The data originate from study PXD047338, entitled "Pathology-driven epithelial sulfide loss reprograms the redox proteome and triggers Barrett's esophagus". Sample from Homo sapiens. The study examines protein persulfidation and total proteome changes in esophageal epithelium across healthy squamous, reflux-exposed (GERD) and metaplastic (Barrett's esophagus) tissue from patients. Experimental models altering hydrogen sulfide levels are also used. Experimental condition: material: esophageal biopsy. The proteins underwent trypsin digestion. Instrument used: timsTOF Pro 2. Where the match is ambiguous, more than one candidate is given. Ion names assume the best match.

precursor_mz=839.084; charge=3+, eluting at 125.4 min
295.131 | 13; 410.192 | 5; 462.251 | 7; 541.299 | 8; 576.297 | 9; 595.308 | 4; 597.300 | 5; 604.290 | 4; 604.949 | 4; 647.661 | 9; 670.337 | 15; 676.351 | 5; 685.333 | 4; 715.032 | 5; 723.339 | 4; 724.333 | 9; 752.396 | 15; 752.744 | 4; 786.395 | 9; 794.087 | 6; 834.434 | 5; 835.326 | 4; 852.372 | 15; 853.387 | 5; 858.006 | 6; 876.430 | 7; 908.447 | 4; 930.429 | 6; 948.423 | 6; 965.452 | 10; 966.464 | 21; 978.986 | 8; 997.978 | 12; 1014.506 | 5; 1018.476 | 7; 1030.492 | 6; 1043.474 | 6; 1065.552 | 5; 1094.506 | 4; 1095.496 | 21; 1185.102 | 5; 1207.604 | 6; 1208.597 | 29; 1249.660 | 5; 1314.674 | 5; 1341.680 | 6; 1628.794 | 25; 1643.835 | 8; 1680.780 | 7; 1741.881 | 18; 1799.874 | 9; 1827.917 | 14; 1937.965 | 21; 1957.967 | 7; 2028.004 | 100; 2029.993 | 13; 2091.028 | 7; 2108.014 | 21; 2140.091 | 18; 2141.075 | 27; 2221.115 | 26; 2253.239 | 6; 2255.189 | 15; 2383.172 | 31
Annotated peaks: y2 at 295.131 | b6 at 541.299 | b7 at 670.337 | y17-H2O 2+ at 978.986 | b19 2+ at 997.978 | b11 at 1065.552 | b13 at 1249.660 | y16-H2O at 1827.917 | b20-NH3 at 2091.028 | b20 at 2108.014 | b21 at 2221.115
Potential peptides:
* AAGEVLEPANLLAEEKDEDLLFE (90%)
PTMs: none
Theoretical neutral mass: 2514.2377 Da
Bonds covered: 7 of 22
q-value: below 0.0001
From protein: V-type proton ATPase subunit D (ATP6V1D, Q9Y5K8)
Position in protein: 225-247
Species: Homo sapiens
Neutral mass: 2514.230 Da